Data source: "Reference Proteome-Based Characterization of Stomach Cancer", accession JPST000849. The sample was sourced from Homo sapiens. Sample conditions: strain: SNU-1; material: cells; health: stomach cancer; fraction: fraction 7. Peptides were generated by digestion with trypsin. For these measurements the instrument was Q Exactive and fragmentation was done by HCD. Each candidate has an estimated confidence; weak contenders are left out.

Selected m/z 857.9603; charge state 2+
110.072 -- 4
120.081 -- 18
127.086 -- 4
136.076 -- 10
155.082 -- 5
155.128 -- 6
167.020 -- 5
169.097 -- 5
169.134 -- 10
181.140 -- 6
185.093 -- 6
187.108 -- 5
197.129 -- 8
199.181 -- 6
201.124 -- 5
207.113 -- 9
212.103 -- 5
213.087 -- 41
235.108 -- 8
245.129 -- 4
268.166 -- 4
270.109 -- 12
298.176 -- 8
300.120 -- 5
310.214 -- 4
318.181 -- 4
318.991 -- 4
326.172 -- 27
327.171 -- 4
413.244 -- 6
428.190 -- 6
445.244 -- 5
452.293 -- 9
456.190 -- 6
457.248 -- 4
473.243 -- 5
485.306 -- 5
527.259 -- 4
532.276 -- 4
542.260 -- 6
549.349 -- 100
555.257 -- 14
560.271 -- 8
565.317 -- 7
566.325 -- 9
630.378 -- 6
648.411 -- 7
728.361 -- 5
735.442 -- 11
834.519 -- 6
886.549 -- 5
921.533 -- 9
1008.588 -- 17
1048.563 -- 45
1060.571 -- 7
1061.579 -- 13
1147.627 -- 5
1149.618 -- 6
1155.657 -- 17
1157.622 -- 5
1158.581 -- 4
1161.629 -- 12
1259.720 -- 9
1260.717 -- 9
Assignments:
155.13  y1 +K(+8)
452.29  y4 +PSL
549.35  y5 +P
648.41  y6 +V
735.44  y7 +S
834.52  y8 +V
921.53  y9 +S
1008.59  y10 +S
1155.66  y11 +F
235.11  b2 +FS
560.27  b5 +PDI
542.26  b5-H2O
207.11  a2
532.28  a5
298.18  internal PSL
300.12  internal SPD
326.17  internal PDI
473.24  internal PDIF
120.08  imm F
Leading candidate: FSPDIFSSVSVPPSLK(+8)
Conf.: 99%
Not ruled out: none found
Mods: a heavy SILAC label on K16 | Chemical formula: C74[13C]6H123N15[15N]2O24 | Calculated mass: 1713.9069 Da | Precursor error: -0.5 ppm | Matched intensity: 44% | Bond coverage: 10 of 15 | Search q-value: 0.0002 | Source protein: Enhancer of mRNA-decapping protein 4 (EDC4, Q6P2E9) | Organism: Homo sapiens | Measured neutral mass: 1713.906 Da